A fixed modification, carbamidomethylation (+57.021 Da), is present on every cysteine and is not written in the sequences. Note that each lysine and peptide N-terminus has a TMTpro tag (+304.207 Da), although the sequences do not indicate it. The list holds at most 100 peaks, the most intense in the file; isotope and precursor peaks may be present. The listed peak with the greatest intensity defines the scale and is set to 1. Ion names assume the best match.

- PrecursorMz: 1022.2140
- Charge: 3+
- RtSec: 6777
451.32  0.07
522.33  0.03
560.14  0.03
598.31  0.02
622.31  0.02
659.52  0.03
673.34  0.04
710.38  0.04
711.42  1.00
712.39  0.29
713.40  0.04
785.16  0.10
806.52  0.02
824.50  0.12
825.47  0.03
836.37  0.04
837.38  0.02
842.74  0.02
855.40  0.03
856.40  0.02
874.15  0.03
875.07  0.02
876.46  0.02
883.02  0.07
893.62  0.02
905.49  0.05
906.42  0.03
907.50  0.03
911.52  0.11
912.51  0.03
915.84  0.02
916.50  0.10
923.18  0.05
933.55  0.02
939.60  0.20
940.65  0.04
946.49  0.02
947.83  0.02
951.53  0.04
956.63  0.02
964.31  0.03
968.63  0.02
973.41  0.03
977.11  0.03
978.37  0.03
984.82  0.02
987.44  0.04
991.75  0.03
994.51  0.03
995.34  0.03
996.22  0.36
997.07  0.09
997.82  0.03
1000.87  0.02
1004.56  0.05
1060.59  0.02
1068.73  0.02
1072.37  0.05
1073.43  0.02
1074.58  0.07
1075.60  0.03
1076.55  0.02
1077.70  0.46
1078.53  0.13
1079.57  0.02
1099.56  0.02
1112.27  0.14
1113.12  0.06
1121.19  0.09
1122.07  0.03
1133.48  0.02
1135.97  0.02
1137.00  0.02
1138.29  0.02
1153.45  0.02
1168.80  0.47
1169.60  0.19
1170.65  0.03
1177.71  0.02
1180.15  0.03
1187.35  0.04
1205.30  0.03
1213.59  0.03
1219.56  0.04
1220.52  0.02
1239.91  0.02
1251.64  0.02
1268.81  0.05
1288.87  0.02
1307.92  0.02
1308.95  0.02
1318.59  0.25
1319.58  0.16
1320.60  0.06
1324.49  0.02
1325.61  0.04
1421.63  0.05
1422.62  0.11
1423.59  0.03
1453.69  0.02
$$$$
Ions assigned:
- 451.32: y1
- 711.42: y3
- 712.39: y3 isotope
- 824.50: y4
- 911.52: y5
- 912.51: y5 isotope
- 939.60: b14 2+
- 973.41: b6
- 996.22: b15 2+
- 1074.58: y6
- 1075.60: y6 isotope
- 1077.70: b16 2+
- 1112.27: b17-H2O 2+
- 1121.19: b17 2+
- 1168.80: b18-H2O 2+
- 1219.56: b8
- 1220.52: b8 isotope
- 1318.59: b9
- 1319.58: b9 isotope
Call: MTDGTYVFVPYDALLYSLPYK (99%)
PTMs: only the fixed ones
Theoretical neutral mass: 3063.6164 Da
Precursor mass error: +1.2 ppm
Share of listed intensity explained: 58%
Bonds covered: 9 of 20
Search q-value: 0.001
Precursor neutral mass: 3063.620 Da

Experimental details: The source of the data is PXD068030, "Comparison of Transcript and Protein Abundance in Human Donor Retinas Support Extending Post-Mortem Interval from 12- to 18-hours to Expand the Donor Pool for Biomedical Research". The biological material was derived from Homo sapiens. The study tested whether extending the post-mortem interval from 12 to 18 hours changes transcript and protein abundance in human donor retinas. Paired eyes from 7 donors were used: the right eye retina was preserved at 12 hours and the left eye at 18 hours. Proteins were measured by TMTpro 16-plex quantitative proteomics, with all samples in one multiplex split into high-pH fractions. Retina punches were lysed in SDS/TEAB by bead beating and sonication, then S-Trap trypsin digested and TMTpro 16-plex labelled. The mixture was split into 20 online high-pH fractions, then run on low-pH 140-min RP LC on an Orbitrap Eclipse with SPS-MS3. The sample: material: retina (macular punch inferior to fovea); mixed in multiplex: post-mortem interval 12 h and 18 h, 7 donors; fraction: high pH fraction 34% acetonitrile. Proteins were cut into peptides with trypsin. Instrument: Orbitrap Eclipse; fragmentation: CID. Expect fragment mass errors of up to 0.5 m/z.